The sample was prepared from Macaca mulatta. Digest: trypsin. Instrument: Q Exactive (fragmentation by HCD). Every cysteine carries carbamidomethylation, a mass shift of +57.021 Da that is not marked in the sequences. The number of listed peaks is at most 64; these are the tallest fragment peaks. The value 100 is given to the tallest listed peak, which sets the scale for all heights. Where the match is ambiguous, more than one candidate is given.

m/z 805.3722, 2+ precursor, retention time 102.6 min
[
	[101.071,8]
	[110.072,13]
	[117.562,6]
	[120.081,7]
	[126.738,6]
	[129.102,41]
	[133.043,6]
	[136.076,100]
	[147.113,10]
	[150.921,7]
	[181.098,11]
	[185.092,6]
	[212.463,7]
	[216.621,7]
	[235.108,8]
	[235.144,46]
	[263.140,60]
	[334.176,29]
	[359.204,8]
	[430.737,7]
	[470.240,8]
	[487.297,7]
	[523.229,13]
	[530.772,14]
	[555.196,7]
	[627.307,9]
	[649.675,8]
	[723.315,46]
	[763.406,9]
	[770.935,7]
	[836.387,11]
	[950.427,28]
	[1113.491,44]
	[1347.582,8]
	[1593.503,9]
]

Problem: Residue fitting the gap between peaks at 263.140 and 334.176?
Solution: The residue mass of alanine (A) is 71.037, which matches the gap of 71.036.

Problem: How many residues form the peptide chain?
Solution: Length: 13 residues.

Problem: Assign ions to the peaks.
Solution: 523.229 = y4+, 723.315 = y6+, 836.387 = y7+, 950.427 = y8+, 1113.491 = y9+, 1347.582 = y11+, 263.140 = b2+, 334.176 = b3+, 235.144 = a2+, 235.108 = int(YA), 133.043 = imm. C(cam), 136.076 = imm. Y

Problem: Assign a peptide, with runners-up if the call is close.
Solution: VYAYYNLAESCTR (confident, 99%)